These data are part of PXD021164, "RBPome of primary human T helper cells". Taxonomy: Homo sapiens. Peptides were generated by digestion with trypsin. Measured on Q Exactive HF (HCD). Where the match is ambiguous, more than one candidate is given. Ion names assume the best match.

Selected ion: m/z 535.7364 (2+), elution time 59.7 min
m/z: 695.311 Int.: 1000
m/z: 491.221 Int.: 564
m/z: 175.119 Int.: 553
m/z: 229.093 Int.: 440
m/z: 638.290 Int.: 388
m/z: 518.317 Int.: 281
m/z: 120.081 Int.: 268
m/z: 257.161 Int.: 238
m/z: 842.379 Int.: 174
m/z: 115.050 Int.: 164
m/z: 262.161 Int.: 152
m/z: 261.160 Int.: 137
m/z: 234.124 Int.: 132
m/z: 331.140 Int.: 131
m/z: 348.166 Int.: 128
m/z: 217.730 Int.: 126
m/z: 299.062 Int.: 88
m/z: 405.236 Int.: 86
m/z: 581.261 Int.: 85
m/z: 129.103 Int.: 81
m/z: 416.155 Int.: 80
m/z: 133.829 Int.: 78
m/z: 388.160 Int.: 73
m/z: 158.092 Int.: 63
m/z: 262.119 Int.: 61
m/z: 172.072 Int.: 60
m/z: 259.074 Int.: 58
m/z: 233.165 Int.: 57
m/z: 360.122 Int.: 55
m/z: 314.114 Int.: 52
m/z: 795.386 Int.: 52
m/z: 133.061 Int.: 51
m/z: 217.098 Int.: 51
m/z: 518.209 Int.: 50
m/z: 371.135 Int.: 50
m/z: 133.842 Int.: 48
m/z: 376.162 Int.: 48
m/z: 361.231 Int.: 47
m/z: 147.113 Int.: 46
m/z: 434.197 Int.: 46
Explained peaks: y1 (175.119), y3 (434.197), y4 (491.221), y5 (638.290), y6 (695.311), y7 (842.379), b2 (115.050), b3 (229.093), b4 (376.162), y1-NH3 (158.092), b5-NH3 (416.155), a4 (348.166), int. GN (172.072), int. NF-CO (234.124), int. NF (262.119), Imm-F (120.081)
Candidates, best first: {"GGNFGFGD[+57.0215]SR": "likely, 70%"}
Measured neutral mass: 1069.458 Da